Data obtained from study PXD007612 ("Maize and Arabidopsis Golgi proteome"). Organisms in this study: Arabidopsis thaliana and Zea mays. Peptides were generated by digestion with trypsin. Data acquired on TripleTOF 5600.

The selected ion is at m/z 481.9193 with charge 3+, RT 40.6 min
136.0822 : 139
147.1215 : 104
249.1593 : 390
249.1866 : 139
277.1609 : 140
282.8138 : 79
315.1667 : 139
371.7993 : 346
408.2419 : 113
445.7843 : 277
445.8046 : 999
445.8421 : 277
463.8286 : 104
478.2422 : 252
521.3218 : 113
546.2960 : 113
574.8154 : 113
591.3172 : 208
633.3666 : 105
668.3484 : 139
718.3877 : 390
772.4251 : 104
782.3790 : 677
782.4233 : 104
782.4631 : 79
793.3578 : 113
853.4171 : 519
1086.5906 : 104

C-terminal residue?
Lysine, written K.

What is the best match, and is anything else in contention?
- YISNIANM(ox)LNFK (confidence 99%)

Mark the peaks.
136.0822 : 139 [?]
147.1215 : 104 [?]
249.1593 : 390 [a2]
249.1866 : 139 [?]
277.1609 : 140 [b2]
282.8138 : 79 [?]
315.1667 : 139 [internal ISN]
371.7993 : 346 [?]
408.2419 : 113 [y3]
445.7843 : 277 [?]
445.8046 : 999 [?]
445.8421 : 277 [?]
463.8286 : 104 [?]
478.2422 : 252 [b4]
521.3218 : 113 [y4]
546.2960 : 113 [?]
574.8154 : 113 [?]
591.3172 : 208 [b5]
633.3666 : 105 [?]
668.3484 : 139 [y5]
718.3877 : 390 [y6-CH4SO]
772.4251 : 104 [?]
782.3790 : 677 [y6]
782.4233 : 104 [?]
782.4631 : 79 [?]
793.3578 : 113 [?]
853.4171 : 519 [y7]
1086.5906 : 104 [?]

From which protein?
Methyltransferase (ZEAMMB73_Zm00001d014036, A0A1D6GPI2, Zea mays), residues 193 to 204; it is shared, with other genes numbering 10.

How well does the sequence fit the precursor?
The error is +9.2 ppm relative to the theoretical m/z of 481.9149.